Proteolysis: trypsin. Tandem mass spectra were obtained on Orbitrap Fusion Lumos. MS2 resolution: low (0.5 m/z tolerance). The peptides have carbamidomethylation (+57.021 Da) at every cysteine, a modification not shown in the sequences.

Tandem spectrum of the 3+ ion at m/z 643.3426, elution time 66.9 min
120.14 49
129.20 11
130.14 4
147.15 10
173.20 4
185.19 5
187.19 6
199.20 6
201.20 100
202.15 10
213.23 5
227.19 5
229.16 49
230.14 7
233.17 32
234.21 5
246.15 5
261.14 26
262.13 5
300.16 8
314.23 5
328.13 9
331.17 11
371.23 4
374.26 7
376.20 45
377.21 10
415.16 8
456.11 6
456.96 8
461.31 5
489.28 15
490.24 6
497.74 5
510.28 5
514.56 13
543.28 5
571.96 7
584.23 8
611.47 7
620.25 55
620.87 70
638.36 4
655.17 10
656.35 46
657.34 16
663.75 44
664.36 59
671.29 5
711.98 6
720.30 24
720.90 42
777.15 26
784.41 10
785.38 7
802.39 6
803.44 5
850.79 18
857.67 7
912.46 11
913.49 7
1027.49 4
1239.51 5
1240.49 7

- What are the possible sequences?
  DIFLLSPDDGAKPGQQVK
Assignment confidence: 99%
Competing matches: none close

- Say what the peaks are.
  {"y1": 147.15, "y2": 246.15, "y3": 374.26, "y6": 656.35, "y7": 784.41, "y9": 912.46, "y9(2+)": 456.96, "y10": 1027.49, "y10(2+)": 514.56, "y11(2+)": 571.96, "y12": 1239.51, "y12(2+)": 620.25, "y13(2+)": 663.75, "y14(2+)": 720.30, "y15(2+)": 777.15, "y16(2+)": 850.79, "b2": 229.16, "b3": 376.20, "b4": 489.28, "y1-H2O": 129.20, "y6-H2O": 638.36, "y12-H2O(2+)": 611.47, "b6-H2O": 671.29, "a2": 201.20, "a4": 461.31, "y13-H2O(2+) or y13-NH3(2+)": 655.17, "Imm-F": 120.14, "b3 13C": 377.21, "b4 13C": 490.24, "y6 13C": 657.34, "y9 13C": 913.49}

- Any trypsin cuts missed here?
  None present.

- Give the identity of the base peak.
  m/z 201.20 represents a2, namely the first 2 residues (DI), charge 1+, minus CO.

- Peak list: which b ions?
  b2, b3 and b4.

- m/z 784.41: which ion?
  For m/z 784.41, the assignment is y7: the last 7 residues (KPGQQVK), charge 1+.